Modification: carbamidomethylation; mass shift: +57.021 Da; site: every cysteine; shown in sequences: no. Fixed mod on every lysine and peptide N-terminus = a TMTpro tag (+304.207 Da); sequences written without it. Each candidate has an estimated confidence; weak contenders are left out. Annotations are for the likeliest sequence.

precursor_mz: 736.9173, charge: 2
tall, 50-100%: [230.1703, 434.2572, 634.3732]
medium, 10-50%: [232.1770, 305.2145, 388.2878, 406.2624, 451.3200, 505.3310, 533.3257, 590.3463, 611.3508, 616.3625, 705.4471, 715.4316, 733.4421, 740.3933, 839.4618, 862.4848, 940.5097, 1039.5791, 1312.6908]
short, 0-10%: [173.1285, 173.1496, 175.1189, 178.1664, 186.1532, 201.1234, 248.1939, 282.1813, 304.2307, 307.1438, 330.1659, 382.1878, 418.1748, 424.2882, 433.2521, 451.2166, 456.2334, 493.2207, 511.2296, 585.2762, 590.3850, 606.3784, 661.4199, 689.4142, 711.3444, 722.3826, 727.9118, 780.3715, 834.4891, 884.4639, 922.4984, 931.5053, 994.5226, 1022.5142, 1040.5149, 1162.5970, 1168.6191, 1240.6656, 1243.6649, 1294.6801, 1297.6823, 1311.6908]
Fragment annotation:
mz,ion
451.3200,y1
611.3508,y2
740.3933,y3
839.4618,y4
940.5097,y5
1039.5791,y6
434.2572,b1
533.3257,b2
634.3732,b3
733.4421,b4
862.4848,b5
1022.5142,b6
722.3826,y3-H2O
922.4984,y5-H2O
616.3625,b3-H2O
715.4316,b4-H2O
406.2624,a1
505.3310,a2
606.3784,a3
705.4471,a4
834.4891,a5
994.5226,a6
727.9118,prec-H2O(2+)
173.1285,int. VT-CO
201.1234,int. VT
330.1659,int. TVE
305.2145,tag ion
Candidate: EVTVECK
Probability correct: 99%
Other possibilities: none in contention
Error: -0.1 ppm; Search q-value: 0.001; From protein: Sodium/potassium-transporting ATPase subunit beta-3 (ATP1B3, P54709); Protein positions: 245-251; Protein's organism: Homo sapiens; Neutral mass: 1471.820 Da; Order not fixed by the main ion series: none

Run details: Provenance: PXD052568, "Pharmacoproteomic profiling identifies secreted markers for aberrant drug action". The sample is from Homo sapiens. Enzymatic digestion was performed using trypsin.